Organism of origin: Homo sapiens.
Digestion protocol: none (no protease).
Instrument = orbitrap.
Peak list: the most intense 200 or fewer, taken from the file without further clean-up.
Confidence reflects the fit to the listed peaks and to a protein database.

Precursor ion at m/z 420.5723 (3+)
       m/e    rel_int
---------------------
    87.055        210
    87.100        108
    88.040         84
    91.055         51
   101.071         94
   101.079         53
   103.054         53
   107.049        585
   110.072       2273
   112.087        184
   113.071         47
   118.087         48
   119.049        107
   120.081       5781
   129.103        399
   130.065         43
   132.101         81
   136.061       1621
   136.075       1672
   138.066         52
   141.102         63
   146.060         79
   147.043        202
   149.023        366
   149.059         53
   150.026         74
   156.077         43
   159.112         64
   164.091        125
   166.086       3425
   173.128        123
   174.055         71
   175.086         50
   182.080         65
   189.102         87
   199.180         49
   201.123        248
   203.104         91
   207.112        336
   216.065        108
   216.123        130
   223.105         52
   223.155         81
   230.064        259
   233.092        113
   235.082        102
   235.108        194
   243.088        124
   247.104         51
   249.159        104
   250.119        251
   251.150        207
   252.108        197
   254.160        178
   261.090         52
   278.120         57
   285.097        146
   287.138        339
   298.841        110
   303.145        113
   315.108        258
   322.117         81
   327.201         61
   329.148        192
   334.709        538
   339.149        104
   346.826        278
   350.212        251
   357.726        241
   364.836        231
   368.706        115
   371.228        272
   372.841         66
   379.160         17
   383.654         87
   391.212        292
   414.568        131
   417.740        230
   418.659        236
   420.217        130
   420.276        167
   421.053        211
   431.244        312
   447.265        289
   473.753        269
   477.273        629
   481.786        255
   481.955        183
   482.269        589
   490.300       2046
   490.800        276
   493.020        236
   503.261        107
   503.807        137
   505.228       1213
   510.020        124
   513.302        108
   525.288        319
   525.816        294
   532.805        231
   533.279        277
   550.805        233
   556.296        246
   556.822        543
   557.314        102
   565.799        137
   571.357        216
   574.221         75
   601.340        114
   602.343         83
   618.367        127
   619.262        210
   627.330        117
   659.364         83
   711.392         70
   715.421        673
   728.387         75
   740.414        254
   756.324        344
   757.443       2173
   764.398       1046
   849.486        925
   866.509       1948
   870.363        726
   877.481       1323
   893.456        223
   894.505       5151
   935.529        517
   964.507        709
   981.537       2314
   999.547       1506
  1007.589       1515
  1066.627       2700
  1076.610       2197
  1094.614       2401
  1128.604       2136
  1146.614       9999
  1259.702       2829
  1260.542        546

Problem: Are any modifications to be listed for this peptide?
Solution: Negative.

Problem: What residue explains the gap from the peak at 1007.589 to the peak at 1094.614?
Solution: Gap of 87.025 observed, consistent with residue mass 87.032 for serine (S).

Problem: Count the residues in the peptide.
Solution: Residues: 10.

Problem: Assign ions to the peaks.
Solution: y(9) at 1146.614; Imm-F at 120.081; b(7) at 894.505; y(1) at 166.086; p at 1259.702; a(9) at 1066.627; b(9) at 1094.614; Imm-H at 110.072; b(9)-H2O at 1076.610; b(6) at 757.443; y(9)-H2O at 1128.604; a(7) at 866.509; b(8) at 1007.589; b(7)-NH3 at 877.481; y(8)++ at 525.288; b(6)-NH3 at 740.414; b(3)-NH3 at 350.212; internal-LS at 201.123; y(7) at 893.456; internal-HL at 251.150; y(2)-H2O at 235.108; Imm-R-NH3 at 112.087; internal-PR at 254.160; p-H2O+++ at 414.568; internal-LS-CO at 173.128; b(5) at 601.340; y(4) at 503.261; b(5) isotope at 602.343; y(5) at 659.364; internal-HL-CO at 223.155

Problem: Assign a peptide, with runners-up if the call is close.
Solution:
#1 IPRSFRHLSF, confident, 99%

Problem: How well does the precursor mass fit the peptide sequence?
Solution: That is an error of +1.3 ppm, since the calculated m/z is 420.5718.

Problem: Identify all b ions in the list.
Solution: b5, b6, b7, b8 and b9.

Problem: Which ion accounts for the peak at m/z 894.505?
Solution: The peak at m/z 894.505 is b(7): the first 7 residues (IPRSFRH), charge 1+.

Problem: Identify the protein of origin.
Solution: Ras GTPase-activating protein 3 (RASA3, Q14644), residues 69 to 78.